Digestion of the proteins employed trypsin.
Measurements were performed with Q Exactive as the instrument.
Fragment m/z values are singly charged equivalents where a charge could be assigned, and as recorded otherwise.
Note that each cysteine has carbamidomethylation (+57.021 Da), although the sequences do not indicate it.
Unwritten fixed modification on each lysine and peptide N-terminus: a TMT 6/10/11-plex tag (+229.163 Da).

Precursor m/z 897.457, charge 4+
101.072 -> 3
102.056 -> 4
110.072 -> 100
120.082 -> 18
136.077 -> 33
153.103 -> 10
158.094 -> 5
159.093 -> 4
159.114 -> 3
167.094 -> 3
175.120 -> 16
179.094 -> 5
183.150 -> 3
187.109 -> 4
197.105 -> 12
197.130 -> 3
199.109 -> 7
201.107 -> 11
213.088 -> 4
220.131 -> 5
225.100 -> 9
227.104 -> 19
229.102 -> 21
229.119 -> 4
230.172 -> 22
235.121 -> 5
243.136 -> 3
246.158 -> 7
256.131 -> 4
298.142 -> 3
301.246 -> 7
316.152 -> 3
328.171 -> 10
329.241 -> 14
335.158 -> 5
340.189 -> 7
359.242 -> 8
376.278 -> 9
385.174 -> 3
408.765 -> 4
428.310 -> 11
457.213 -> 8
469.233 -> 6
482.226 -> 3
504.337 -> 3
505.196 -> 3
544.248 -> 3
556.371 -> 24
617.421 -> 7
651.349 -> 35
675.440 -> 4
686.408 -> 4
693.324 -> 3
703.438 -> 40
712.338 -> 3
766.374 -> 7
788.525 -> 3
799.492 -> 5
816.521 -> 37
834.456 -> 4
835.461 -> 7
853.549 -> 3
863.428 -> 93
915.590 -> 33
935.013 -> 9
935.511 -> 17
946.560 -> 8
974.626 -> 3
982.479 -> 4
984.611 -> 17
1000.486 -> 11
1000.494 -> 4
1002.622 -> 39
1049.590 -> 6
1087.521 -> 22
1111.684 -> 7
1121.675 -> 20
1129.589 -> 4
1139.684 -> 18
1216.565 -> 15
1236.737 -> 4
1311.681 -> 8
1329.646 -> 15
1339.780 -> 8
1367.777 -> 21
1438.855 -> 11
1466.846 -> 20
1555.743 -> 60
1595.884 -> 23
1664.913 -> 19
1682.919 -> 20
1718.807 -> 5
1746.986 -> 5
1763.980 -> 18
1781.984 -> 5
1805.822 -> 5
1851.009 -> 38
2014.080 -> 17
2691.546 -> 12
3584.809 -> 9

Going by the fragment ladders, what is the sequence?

Precursor: m/z 897.457; charge: 4+; neutral mass: 3585.799 Da.

Start at 19.018 (water plus a proton) and follow the y series from the C-terminus:
y1 175.120: +156.102 = R
y2 246.158: +71.038 = A
y3 359.242: +113.084 = L/I
y5 651.349: +292.107 = a mass that would fit E + Y
y6 766.374: +115.025 = D
y7 863.428: +97.054 = P
y8 1000.486: +137.058 = H
y9 1087.521: +87.035 = S
y10 1216.565: +129.044 = E
y11 1329.646: +113.081 = L/I
y13 1555.743: +226.097 = a mass that would fit E + P
y14 1718.807: +163.064 = Y
Gap between the last y ion and the whole peptide (MH+): 1868.00 = an unread stretch

Stepping through the b ions from the N-terminus, beginning from a proton (1.007):
b1 329.241: +328.234 = V with the terminal +229.16
b2 428.310: +99.069 = V
b3 556.371: +128.061 = Q
b4 703.438: +147.067 = F
b5 816.521: +113.083 = L/I
b6 915.590: +99.069 = V
b7 1002.622: +87.032 = S
b8 1139.684: +137.062 = H
b9 1236.737: +97.053 = P
b10 1367.777: +131.040 = M
b11 1466.846: +99.069 = V
b12 1595.884: +129.038 = E
b13 1682.919: +87.035 = S
b14 1781.984: +99.065 = V

From b 1781.984, y 1718.807 and the neutral mass: 87.02 = S

Putting the steps together: VVQFLVSHPMVESVSY<gap 226.097>LESHPD<gap 292.107>LAR. This is not a full sequence. L is written for L/I.

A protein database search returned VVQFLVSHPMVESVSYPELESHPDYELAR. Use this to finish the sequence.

226.097 Da is PE, whose residues add up to 226.095.
292.107 Da is YE, whose residues add up to 292.106.
The whole peptide comes to 3585.802 Da, against 3585.799 measured.

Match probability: 0.99
Assignments: 175.120 = y1, 246.158 = y2, 359.242 = y3, 651.349 = y5, 766.374 = y6, 863.428 = y7, 1000.486 = y8, 1087.521 = y9, 1216.565 = y10, 1329.646 = y11, 1555.743 = y13, 1718.807 = y14, 329.241 = b1, 428.310 = b2, 556.371 = b3, 703.438 = b4, 816.521 = b5, 915.590 = b6, 1002.622 = b7, 1139.684 = b8, 1236.737 = b9, 1367.777 = b10, 1466.846 = b11, 1595.884 = b12, 1682.919 = b13, 1781.984 = b14, 935.013 = b15^2, 1129.589 = b18^2, 158.094 = y1-NH3, 982.479 = y8-H2O, 686.408 = b4-NH3, 799.492 = b5-NH3, 984.611 = b7-H2O, 1121.675 = b8-H2O, 1664.913 = b13-H2O, 1763.980 = b14-H2O, 1851.009 = b15-H2O, 2014.080 = b16-H2O, 301.246 = a1, 675.440 = a4, 788.525 = a5, 974.626 = a7, 1111.684 = a8, 1339.780 = a10, 1438.855 = a11, 159.114 = int(VS-CO), 187.109 = int(VS), 197.105 = int(SH-CO), 199.109 = int(PE-CO), 201.107 = int(PM-CO), 213.088 = int(PD), 225.100 = int(SH), 227.104 = int(PE), 229.102 = int(PM), 229.119 = int(VE), 235.121 = int(HP), 243.136 = int(EL), 298.142 = int(VES-H2O), 316.152 = int(VES), 328.171 = int(PMV), 340.189 = int(PEL), 457.213 = int(PMVE), 469.233 = int(PELE), 505.196 = int(PDYE), 544.248 = int(PMVES), 693.324 = int(PELESH), 101.072 = Q immonium, 102.056 = E immonium, 110.072 = H immonium, 120.082 = F immonium, 136.077 = Y immonium, 230.172 = tag ion, 935.511 = b15^2 isotope